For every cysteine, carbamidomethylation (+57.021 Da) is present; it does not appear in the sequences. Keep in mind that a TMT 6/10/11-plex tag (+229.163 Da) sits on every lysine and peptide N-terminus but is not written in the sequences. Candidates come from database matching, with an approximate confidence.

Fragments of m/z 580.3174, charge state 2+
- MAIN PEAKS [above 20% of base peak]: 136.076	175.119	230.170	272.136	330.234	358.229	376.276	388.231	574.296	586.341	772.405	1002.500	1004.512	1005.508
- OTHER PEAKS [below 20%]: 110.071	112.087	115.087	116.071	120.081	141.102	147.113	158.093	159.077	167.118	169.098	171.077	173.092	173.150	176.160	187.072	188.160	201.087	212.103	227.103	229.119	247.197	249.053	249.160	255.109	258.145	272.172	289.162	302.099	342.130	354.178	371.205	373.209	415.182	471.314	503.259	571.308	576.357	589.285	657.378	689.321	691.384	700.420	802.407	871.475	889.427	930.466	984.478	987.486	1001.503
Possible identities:
  QIDADVNR | very strong, 99%
Modified residues: only the fixed ones
Elemental formula: C45[13C]4H83N14[15N]O17
Precursor mass error: +0.6 ppm
Explained intensity: 63%
Bonds covered: 7 of 7
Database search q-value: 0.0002
Protein: Related to the N terminus of tre oncogene, isoform A (RN-tre, A1Z9K4)
Position in protein: 146-153
Neutral mass: 1158.620 Da
Marked peaks:
- b5, 772.405
- y1, 175.119
- y3, 388.231
- y5, 574.296
- intact tag, 230.170
- b3, 586.341
- b1, 358.229
- y2-NH3, 272.136
- a1, 330.234
- y1-NH3, 158.093
- immonium R-NH3, 112.087
- y7, 802.407
- b2, 471.314
- b4, 657.378
- int. DA-CO, 159.077
- y2, 289.162
- int. DAD, 302.099
- int. DA, 187.072
- y6, 689.321
- int. IDAD, 415.182
- y3-NH3, 371.205
- b6, 871.475
- parent-H2O++, 571.308
- int. ID, 229.119
- y4, 503.259

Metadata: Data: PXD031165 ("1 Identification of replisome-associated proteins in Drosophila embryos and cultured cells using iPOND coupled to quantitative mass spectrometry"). The sample was prepared from Drosophila melanogaster. Experimental condition: extract: iPOND streptavidin pull-down of EdU-labelled nascent chromatin; multiplexed conditions: EdU pulse and thymidine chase replicates. Enzyme: trypsin. MS/MS fragmentation: HCD.